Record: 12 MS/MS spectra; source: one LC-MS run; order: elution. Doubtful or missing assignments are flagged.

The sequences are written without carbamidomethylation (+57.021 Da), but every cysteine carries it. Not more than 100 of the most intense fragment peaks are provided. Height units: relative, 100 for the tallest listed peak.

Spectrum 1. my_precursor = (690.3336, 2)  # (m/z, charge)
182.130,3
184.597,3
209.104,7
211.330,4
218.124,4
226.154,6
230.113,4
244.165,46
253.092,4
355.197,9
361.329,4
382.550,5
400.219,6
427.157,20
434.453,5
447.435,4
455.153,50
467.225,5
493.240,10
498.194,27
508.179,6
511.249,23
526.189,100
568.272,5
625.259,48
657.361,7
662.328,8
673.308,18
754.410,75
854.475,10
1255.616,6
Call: DSDHAVPPSTQPK via the M+1 peak (strong, 90%)
Intensity explained: 81% | Organism: Leishmania mexicana
Annotated peaks:
y2: 244.17
y6: 657.36
y7: 754.41
b4: 455.15
b5: 526.19
b6: 625.26
y2-H2O: 226.15
y3-NH3: 355.20
b5-H2O: 508.18
a4: 427.16
a5: 498.19
int HA: 209.10
int TQ: 230.11
int DH: 253.09
int PPSTQ: 511.25

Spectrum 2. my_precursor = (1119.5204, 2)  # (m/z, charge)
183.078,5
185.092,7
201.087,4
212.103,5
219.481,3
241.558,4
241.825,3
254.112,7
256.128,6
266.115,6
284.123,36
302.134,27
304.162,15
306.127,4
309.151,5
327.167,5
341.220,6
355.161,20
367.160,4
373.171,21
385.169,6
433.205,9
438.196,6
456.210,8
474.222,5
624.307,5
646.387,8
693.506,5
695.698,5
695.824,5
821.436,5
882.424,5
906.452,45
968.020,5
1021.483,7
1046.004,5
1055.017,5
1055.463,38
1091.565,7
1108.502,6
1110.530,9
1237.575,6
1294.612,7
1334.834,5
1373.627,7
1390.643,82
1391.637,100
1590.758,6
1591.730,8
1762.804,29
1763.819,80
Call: ATEATPSSTPGGASDSTATIEER via the M+2 peak (strong, 90%)
Intensity explained: 73% | Organism: Leishmania mexicana
Annotated peaks:
y2: 304.16
y3: 433.21
y8: 906.45
y9: 1021.48
y10: 1108.50
y14: 1390.64
y14²⁺: 695.82
y18: 1762.80
b3: 302.13
b4: 373.17
b5: 474.22
y14-NH3: 1373.63
b3-H2O: 284.12
b4-H2O: 355.16
b5-H2O: 456.21
int EA-H2O: 183.08
int PS: 185.09
int EA: 201.09
int PGG: 212.10
int TPG: 256.13
y14 isotope: 1391.64
y18 isotope: 1763.82

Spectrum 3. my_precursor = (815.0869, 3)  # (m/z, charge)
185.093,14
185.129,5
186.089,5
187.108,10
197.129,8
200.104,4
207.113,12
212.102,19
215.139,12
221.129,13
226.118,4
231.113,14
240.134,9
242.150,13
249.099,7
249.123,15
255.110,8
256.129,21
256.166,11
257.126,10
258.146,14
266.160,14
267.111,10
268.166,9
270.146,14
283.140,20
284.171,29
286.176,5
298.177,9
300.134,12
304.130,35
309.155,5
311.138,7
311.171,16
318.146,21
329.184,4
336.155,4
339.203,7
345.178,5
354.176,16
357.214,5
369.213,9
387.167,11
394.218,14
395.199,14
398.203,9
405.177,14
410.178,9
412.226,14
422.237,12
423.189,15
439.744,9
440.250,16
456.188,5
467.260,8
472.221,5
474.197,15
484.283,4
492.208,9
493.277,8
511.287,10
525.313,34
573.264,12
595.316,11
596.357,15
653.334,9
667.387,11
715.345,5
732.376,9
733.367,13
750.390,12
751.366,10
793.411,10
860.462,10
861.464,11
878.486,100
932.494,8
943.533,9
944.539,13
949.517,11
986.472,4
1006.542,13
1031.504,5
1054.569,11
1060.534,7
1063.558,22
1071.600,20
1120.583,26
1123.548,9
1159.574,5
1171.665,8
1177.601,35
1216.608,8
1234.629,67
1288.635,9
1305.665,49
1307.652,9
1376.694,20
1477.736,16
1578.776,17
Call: SSFTSVAALTTAAGGGGGAPNAALQHK via the M+1 peak (very strong, 99%)
Intensity explained: 69% | Organism: Leishmania mexicana
Annotated peaks:
y2: 284.17
y3: 412.23
y4: 525.31
y5: 596.36
y6: 667.39
y8: 878.49
y8²⁺: 439.74
y9: 949.52
y10: 1006.54
y11: 1063.56
y12: 1120.58
y13: 1177.60
y14: 1234.63
y15: 1305.67
y15²⁺: 653.33
y16: 1376.69
y17: 1477.74
y18: 1578.78
b4: 423.19
b8: 751.37
y2-H2O: 266.16
y3-H2O: 394.22
y3-NH3: 395.20
y8-NH3: 861.46
y9-NH3: 932.49
y15-NH3: 1288.64
b3-H2O: 304.13
b4-H2O: 405.18
b5-H2O: 492.21
int AL: 185.13
int NA: 186.09
int SV: 187.11
int LT-H2O: 197.13
int AAG: 200.10
int PN: 212.10
int LT: 215.14
int FT-CO: 221.13
int GAP: 226.12
int FT-H2O: 231.11
int SVA-H2O: 240.13
int LQ: 242.15
int FT: 249.12
int AAL: 256.17
int NAA: 257.13
int SVA: 258.15
int ALT-H2O: 268.17
int APN: 283.14
int ALT: 286.18
int SFT-H2O: 318.15
int SVAA: 329.18
int SFT: 336.16
int TTAA: 345.18
int APNA: 354.18
int AALT: 357.21
int PNAAL: 467.26
int PNAALQ: 595.32
y8²⁺ isotope: 440.25

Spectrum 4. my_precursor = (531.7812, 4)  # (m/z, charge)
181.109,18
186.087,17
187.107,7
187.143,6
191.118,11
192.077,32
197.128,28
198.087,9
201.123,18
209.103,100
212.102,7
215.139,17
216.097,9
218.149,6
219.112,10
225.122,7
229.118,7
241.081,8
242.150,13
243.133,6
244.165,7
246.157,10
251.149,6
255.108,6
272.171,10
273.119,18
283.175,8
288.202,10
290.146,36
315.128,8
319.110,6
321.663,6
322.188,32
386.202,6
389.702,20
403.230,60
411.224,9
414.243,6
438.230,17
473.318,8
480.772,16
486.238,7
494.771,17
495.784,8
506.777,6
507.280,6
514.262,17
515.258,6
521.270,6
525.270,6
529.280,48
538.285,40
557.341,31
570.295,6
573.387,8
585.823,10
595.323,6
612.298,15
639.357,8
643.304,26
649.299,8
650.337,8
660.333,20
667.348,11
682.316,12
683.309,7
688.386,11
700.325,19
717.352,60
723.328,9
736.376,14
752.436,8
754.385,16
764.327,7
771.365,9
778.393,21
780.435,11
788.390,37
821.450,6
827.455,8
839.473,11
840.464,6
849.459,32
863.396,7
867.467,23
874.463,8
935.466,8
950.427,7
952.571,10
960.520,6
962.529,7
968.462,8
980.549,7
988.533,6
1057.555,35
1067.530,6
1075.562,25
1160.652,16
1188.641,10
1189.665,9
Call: AHLGDRQPLSIFAGQEIDR via the M+1 peak (very strong, 99%)
Intensity explained: 58% | Organism: Leishmania mexicana
Annotated peaks:
y2: 290.15
y3: 403.23
y5: 660.33
y6: 717.35
y7: 788.39
y8: 935.47
b2: 209.10
b3: 322.19
b6: 650.34
b7: 778.39
b7²⁺: 389.70
b8²⁺: 438.23
b9: 988.53
b9²⁺: 494.77
b10: 1075.56
b10²⁺: 538.29
b11: 1188.64
y2-NH3: 273.12
y3-NH3: 386.20
y4-H2O: 514.26
y5-NH3: 643.30
y5-H2O²⁺: 321.66
y6-NH3: 700.33
y7-NH3: 771.37
b10-H2O: 1057.56
b10-H2O²⁺: 529.28
b11-H2O²⁺: 585.82
a2: 181.11
a11: 1160.65
int GQ: 186.09
int FA-CO: 191.12
int LS: 201.12
int EI-CO: 215.14
int FA: 219.11
int EI-H2O: 225.12
int ID: 229.12
int EI: 243.13
int HL: 251.15
int GQE: 315.13

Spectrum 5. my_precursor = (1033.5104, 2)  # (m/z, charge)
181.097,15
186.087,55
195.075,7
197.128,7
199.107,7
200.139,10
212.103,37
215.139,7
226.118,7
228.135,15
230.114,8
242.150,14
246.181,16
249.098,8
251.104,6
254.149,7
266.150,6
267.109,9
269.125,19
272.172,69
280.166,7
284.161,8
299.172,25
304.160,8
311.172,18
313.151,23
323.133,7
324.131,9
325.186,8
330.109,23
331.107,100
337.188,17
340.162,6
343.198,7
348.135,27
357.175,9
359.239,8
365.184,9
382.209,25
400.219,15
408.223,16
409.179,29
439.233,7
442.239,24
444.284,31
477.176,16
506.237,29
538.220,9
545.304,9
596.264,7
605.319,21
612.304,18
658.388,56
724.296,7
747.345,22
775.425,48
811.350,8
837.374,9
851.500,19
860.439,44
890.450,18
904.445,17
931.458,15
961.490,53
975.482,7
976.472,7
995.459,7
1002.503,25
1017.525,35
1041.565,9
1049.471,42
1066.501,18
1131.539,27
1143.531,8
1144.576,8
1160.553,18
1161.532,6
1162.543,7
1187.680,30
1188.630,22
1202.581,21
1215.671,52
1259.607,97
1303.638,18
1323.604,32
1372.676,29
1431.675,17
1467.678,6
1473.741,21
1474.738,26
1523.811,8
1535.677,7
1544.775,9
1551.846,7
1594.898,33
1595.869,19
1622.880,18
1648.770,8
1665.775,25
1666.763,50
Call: ANLTQTIGAEAALSSM[+15.9949]PSRM via the M+1 peak (weak, 40%)
Annotated peaks:
y7: 811.35
y9: 995.46
y10: 1066.50
y13: 1323.60
b2: 186.09
b3: 299.17
b4: 400.22
y7-CH4SO: 747.35
y10-CH4SO: 1002.50
y10-NH3: 1049.47
y12-CH4SO: 1202.58
y13-CH4SO: 1259.61
y15-CH4SO: 1473.74
y16-NH3: 1648.77
y18-H2O²⁺: 931.46
b4-H2O: 382.21
b6-NH3: 612.30
y15-CH4SO isotope: 1474.74

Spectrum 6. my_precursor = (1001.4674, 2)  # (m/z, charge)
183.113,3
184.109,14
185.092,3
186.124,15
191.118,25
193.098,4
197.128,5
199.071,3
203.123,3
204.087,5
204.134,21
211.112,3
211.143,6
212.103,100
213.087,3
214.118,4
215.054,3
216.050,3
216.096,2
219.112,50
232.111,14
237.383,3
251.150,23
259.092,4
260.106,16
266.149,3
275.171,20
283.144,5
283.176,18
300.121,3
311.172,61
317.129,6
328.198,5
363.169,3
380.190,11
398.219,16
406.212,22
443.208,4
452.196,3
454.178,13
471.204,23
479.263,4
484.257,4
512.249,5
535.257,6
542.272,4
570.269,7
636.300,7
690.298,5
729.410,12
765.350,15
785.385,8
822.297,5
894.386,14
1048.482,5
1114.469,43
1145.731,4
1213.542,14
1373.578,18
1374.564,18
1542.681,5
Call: FAVPNVCVGYEETEMAGK via the M+1 peak (very strong, 98%)
Intensity explained: 51% | Organism: Leishmania mexicana
Annotated peaks:
y2: 204.13
y3: 275.17
y4: 406.21
y5: 535.26
y6: 636.30
y7: 765.35
y8: 894.39
y10: 1114.47
y11: 1213.54
y12: 1373.58
b2: 219.11
y2-H2O: 186.12
b5-NH3: 512.25
a2: 191.12
int MAG: 260.11
int VPN: 311.17
int CVG: 317.13
int PNVC: 471.20
int PNVCV: 570.27

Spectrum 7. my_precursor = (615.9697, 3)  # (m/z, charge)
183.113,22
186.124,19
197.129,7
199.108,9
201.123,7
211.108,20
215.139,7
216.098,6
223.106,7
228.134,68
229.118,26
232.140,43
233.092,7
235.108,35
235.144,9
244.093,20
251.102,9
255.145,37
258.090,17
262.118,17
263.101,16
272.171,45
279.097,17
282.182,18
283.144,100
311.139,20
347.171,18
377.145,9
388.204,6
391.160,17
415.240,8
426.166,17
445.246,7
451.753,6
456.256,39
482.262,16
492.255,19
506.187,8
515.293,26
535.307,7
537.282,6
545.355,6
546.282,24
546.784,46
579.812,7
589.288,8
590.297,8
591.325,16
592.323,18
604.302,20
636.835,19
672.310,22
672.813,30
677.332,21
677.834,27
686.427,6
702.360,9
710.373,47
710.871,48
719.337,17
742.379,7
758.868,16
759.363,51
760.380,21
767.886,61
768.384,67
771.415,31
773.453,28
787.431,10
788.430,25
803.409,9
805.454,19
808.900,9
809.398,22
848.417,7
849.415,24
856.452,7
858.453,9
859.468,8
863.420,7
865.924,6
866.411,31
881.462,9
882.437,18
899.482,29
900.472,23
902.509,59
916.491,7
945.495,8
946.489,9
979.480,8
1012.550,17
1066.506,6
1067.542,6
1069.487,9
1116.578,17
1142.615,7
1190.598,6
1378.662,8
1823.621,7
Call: FYDFNEIQNEITRR via the M+1 peak (very strong, 99%)
Intensity explained: 34% | Organism: Leishmania mexicana
Annotated peaks:
y4: 545.36
y6: 788.43
y7: 916.49
y8²⁺: 515.29
y9²⁺: 579.81
y10²⁺: 636.84
y11²⁺: 710.37
y12²⁺: 767.89
y13²⁺: 849.42
b2: 311.14
b3: 426.17
y3-NH3: 415.24
y6-NH3: 771.42
y7-NH3: 899.48
y8-NH3: 1012.55
y12-H2O²⁺: 758.87
y12-NH3²⁺: 759.36
a2: 283.14
int DFN: 377.15
int FNE: 391.16
int DFNE: 506.19
y11²⁺ isotope: 710.87
y12²⁺ isotope: 768.38

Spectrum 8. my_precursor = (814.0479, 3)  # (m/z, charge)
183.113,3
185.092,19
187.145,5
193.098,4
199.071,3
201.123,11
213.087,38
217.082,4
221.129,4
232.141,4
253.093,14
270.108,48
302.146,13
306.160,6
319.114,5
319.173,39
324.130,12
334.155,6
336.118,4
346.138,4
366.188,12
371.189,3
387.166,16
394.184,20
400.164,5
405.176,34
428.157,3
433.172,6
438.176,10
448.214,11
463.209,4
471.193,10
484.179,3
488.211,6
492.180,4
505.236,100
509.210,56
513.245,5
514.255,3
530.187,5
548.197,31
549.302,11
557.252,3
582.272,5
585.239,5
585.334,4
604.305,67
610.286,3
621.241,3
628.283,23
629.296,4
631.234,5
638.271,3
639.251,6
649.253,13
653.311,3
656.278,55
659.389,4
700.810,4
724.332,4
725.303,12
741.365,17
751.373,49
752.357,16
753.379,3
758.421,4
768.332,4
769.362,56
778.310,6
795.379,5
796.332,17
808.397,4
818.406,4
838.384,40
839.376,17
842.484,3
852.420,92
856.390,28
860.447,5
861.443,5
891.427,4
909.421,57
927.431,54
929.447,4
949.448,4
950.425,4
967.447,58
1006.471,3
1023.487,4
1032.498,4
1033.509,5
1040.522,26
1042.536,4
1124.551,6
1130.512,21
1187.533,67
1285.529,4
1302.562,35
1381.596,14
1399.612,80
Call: ANAHDFISALPDGYDTFVGESGR via the M+1 peak (very strong, 99%)
Intensity explained: 81% | Organism: Leishmania mexicana
Annotated peaks:
y2: 232.14
y3: 319.17
y4: 448.21
y5: 505.24
y6: 604.31
y7: 751.37
y8: 852.42
y9: 967.45
y10: 1130.51
y11: 1187.53
y12: 1302.56
y13: 1399.61
b4: 394.18
b5: 509.21
b6: 656.28
b7: 769.36
b8: 856.39
b9: 927.43
b10: 1040.52
y3-NH3: 302.15
y5-NH3: 488.21
y9-NH3: 950.43
y10-NH3²⁺: 557.25
y12-NH3: 1285.53
y13-H2O: 1381.60
b5-NH3: 492.18
b6-H2O: 638.27
b6-NH3: 639.25
b8-H2O: 838.38
b8-NH3: 839.38
b9-H2O: 909.42
a4: 366.19
a6: 628.28
a7: 741.37
int IS-H2O: 183.11
int PD-CO: 185.09
int DT-H2O: 199.07
int IS: 201.12
int PD: 213.09
int DT: 217.08
int HD: 253.09
int PDG: 270.11
int AHD: 324.13
int DGY: 336.12
int HDF: 400.16
int PDGY: 433.17
int NAHD: 438.18
int HDFI: 513.25
int PDGYD: 548.20

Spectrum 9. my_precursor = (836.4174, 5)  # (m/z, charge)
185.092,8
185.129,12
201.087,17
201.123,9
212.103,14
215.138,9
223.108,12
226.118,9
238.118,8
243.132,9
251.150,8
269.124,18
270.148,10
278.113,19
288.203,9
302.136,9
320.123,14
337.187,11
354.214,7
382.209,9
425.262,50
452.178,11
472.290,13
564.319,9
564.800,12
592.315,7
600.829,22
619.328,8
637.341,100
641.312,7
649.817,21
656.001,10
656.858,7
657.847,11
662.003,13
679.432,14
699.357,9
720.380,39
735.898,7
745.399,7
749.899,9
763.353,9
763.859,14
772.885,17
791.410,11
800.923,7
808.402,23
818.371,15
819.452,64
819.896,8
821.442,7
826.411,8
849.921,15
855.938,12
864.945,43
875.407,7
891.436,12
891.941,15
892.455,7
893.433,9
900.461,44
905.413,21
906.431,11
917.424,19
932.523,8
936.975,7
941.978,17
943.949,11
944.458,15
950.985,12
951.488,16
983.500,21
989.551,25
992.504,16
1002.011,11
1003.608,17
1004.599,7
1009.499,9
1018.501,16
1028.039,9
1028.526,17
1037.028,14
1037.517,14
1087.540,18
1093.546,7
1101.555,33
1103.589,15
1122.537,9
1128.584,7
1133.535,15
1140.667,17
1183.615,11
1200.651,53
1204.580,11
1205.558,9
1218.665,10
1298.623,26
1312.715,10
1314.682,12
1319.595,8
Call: VNAGLSEQLAEAVVDAVYAIAEHGKEVDLHMVEVM[+15.9949]HMR via the M+1 peak (very weak, 15%) / VNAGLSEQLAEAVVDAVYAIAEHGKEVDLHMVEVMHM[+15.9949]R via the M+1 peak (very weak, 15%)
Same sequence; the site is what is uncertain.
Annotated peaks, taking the likeliest candidate:
y6: 818.37
y7: 917.42
y10: 1298.62
y10²⁺: 649.82
b10: 983.50
b12: 1183.62
b31³⁺: 1087.54
y15-NH3²⁺: 905.41

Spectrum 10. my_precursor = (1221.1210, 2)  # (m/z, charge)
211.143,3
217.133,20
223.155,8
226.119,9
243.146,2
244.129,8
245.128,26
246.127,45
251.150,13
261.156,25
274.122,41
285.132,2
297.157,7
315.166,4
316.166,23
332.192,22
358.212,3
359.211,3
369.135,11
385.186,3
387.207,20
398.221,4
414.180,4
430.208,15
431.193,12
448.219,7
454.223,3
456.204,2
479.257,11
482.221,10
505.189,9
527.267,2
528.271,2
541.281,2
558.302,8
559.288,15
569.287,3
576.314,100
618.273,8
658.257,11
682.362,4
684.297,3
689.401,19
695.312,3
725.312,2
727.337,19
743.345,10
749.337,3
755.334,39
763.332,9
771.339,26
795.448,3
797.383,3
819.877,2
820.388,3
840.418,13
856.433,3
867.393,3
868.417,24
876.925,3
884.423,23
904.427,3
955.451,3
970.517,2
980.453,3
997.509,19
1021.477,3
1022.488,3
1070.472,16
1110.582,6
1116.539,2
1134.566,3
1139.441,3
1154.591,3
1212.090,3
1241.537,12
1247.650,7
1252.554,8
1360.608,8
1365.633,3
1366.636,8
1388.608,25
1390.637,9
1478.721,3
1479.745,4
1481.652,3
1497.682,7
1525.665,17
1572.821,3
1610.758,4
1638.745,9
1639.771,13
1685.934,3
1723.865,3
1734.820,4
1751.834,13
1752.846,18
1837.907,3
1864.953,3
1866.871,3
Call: CLICAHISDGNFHLIIPFANK via the M+1 peak (very strong, 99%)
Intensity explained: 70% | Organism: Leishmania mexicana
Annotated peaks:
y2: 261.16
y3: 332.19
y4: 479.26
y5: 576.31
y6: 689.40
y14: 1572.82
b2: 274.12
b3: 387.21
b5: 618.27
b6: 755.33
b7: 868.42
b8: 955.45
b9: 1070.47
b11: 1241.54
b12: 1388.61
b13: 1525.67
b13²⁺: 763.33
b14: 1638.75
b14²⁺: 819.88
b15: 1751.83
y2-H2O: 243.15
y2-NH3: 244.13
y3-NH3: 315.17
y5-NH3: 559.29
b15-NH3: 1734.82
a2: 246.13
a3: 359.21
a6: 727.34
a7: 840.42
a12: 1360.61
a14: 1610.76
p-NH3²⁺: 1212.09
int IP: 211.14
int PF-CO: 217.13
int HI-CO: 223.16
int PF: 245.13
int HI: 251.15
int FH: 285.13
int PFA: 316.17
int IPF: 358.21
int CAH: 369.14
int FHL: 398.22
int PFAN: 430.21
int ICAH: 482.22
b15 isotope: 1752.85

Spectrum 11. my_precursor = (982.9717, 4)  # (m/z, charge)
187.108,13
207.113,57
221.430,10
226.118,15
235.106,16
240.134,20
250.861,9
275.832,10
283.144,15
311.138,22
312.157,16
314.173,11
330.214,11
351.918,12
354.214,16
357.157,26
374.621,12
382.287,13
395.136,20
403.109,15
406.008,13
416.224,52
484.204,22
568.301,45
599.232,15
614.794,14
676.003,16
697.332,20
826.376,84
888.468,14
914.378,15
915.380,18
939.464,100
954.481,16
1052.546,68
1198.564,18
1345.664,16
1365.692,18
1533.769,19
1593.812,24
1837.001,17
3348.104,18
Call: AYCPVDGDDLSDVSSASPQKLEDLEALILEEHQQR via the M+1 peak (strong, 90%)
Intensity explained: 59% | Organism: Leishmania mexicana
Annotated peaks:
y4: 568.30
y5: 697.33
y6: 826.38
y7: 939.46
y8: 1052.55
y11: 1365.69
y13: 1593.81
b2: 235.11
b3: 395.14
a2: 207.11
int VS: 187.11
int PQ: 226.12
int PQK: 354.21
int CPV: 357.16
int DGDD: 403.11
int PVDGD: 484.20
int PVDGDD: 599.23

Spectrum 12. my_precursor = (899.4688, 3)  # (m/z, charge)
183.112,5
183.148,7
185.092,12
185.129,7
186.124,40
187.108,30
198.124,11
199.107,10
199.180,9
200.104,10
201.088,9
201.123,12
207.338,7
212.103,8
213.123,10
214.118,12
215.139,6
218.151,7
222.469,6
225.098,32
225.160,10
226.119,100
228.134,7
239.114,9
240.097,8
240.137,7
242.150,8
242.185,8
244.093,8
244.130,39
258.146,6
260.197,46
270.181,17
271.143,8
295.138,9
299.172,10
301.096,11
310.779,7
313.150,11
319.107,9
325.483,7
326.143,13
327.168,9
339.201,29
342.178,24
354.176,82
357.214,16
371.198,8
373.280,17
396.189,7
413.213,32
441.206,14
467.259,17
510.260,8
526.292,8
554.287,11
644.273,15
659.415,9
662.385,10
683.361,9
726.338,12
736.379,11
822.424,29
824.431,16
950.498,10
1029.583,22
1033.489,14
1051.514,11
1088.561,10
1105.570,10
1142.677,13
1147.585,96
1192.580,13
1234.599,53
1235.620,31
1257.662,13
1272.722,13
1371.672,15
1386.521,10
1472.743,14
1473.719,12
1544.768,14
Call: LGVSPQQLSELATHSPEVCASMLLK via the M+1 peak (strong, 90%)
Intensity explained: 50% | Organism: Leishmania mexicana
Annotated peaks:
y2: 260.20
y3: 373.28
y6: 662.39
y7: 822.42
y10: 1147.59
y11: 1234.60
y12: 1371.67
y13: 1472.74
b3: 270.18
b4: 357.21
y9-NH3: 1033.49
b4-H2O: 339.20
a3: 242.19
int GVS-H2O: 226.12
int GVS: 244.13
int SPQ-H2O: 295.14
int CAS-H2O: 301.10
int SPQ: 313.15
int CAS: 319.11
int THS: 326.14
int PQQ: 354.18
int SPQQ: 441.21
int PQQL: 467.26
int PEVCAS: 644.27

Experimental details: The analysed material came from Leishmania mexicana MHOM/GT/2001/U1103. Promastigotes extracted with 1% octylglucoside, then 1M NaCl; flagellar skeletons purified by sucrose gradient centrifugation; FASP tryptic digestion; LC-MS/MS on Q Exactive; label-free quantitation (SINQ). Recorded for this sample: strain: MHOM/GT/2001/U1103 Cas9 T7; material: flagellar skeletons (axonemes) of promastigotes; genotype: parental (Cas9 T7); extract: detergent- and salt-insoluble flagellar skeleton fraction. Proteolysis: trypsin. The measurements used Q Exactive as the mass spectrometer and HCD for fragmentation.